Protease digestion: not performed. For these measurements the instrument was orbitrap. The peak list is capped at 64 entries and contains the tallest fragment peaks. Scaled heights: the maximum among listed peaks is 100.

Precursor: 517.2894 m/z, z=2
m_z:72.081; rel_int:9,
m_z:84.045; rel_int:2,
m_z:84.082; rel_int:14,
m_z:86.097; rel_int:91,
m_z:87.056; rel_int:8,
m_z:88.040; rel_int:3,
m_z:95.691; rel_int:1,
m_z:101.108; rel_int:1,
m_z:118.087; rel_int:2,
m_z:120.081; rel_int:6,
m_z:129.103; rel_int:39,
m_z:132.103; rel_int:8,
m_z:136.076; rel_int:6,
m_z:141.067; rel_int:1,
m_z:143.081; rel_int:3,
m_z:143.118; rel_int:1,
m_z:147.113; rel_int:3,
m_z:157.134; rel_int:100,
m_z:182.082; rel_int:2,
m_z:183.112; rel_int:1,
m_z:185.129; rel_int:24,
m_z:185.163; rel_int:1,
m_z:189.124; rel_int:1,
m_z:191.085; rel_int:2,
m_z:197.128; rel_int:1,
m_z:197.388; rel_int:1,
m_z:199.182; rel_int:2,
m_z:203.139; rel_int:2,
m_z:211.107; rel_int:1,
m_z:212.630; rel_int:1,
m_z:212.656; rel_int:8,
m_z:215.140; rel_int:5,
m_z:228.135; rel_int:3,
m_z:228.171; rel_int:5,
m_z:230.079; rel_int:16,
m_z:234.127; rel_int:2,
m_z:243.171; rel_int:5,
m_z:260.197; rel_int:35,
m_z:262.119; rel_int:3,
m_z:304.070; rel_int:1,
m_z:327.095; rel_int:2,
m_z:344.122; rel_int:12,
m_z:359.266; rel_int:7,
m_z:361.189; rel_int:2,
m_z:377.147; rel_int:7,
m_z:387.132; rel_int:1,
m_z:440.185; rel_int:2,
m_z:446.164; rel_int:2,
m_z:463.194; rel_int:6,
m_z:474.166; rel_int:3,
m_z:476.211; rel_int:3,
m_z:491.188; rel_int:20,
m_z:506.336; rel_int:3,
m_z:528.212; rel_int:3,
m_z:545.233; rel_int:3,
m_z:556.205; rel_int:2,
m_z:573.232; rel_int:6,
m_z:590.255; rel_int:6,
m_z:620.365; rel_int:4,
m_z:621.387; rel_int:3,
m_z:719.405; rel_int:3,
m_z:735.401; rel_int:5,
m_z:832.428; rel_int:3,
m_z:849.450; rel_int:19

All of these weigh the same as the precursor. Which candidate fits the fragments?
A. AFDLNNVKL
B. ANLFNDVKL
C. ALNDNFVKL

Option C.

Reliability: 0.99
Fragment ions:
72.081  V immonium
84.082  K-NH3 immonium
86.097  L/I immonium
87.056  N immonium
88.040  D immonium
101.108  K immonium
120.081  F immonium
132.103  y1
157.134  a2
185.129  b2
228.135  int(LN)
228.171  int(VK)
230.079  int(ND)
234.127  int(NF-CO)
243.171  y2-NH3
260.197  y2
262.119  int(NF)
344.122  int(NDN)
359.266  y3
361.189  int(NFV)
377.147  int(DNF)
491.188  int(NDNF)
506.336  y4
735.401  y6
832.428  y7-NH3
849.450  y7